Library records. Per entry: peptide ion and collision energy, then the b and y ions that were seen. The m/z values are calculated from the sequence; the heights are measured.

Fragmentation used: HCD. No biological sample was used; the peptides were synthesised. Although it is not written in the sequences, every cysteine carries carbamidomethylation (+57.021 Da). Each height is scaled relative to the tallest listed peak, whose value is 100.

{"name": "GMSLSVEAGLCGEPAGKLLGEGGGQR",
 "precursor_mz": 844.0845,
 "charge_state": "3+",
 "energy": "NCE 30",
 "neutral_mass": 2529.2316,
 "ms2": [[1425.745, 19, "y15"], [1239.680, 81, "y13"], [1171.592, 22, "y24^2+"], [1128.076, 6, "y23^2+"], [1071.534, 88, "y22^2+"], [1028.018, 36, "y21^2+"], [1014.569, 8, "y10"], [978.484, 94, "y20^2+"], [913.963, 76, "y19^2+"], [886.474, 37, "y9"], [879.432, 37, "b18^2+"], [878.444, 100, "y18^2+"], [849.933, 21, "y17^2+"], [793.391, 60, "y16^2+"], [773.390, 47, "y8"], [713.376, 21, "y15^2+"], [684.865, 5, "y14^2+"], [660.306, 66, "y7"], [620.344, 59, "y13^2+"], [603.284, 5, "y6"], [474.242, 29, "y5"], [389.185, 6, "b4"], [276.101, 49, "b3"], [189.069, 24, "b2"], [175.119, 27, "y1"]]}

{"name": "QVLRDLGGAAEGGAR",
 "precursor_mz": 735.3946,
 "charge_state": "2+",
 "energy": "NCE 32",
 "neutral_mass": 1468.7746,
 "ms2": [[1295.670, 20, "b14"], [1167.612, 8, "b12"], [1110.590, 66, "b11"], [973.470, 57, "y11"], [910.510, 10, "b9"], [858.443, 81, "y10"], [745.359, 55, "y9"], [688.337, 22, "y8"], [671.365, 26, "y14^2+"], [612.346, 49, "b5"], [560.279, 14, "y6"], [497.319, 6, "b4"], [489.242, 10, "y5"], [360.199, 100, "y4"], [228.134, 25, "b2"], [175.119, 47, "y1"]]}

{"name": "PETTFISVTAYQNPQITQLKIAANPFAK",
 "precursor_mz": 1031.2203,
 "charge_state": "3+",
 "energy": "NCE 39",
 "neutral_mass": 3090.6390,
 "ms2": [[1639.953, 11, "y15"], [1301.758, 15, "y12"], [959.567, 15, "y9"], [831.472, 20, "y8"], [820.480, 8, "y15^2+"], [718.388, 26, "y7"], [689.350, 12, "b6"], [647.351, 9, "y6"], [576.266, 19, "b5"], [462.271, 59, "y4"], [429.198, 21, "b4"], [328.150, 69, "b3"], [227.103, 100, "b2"], [218.150, 22, "y2"], [183.113, 17, "y3^2+"], [147.113, 19, "y1"]]}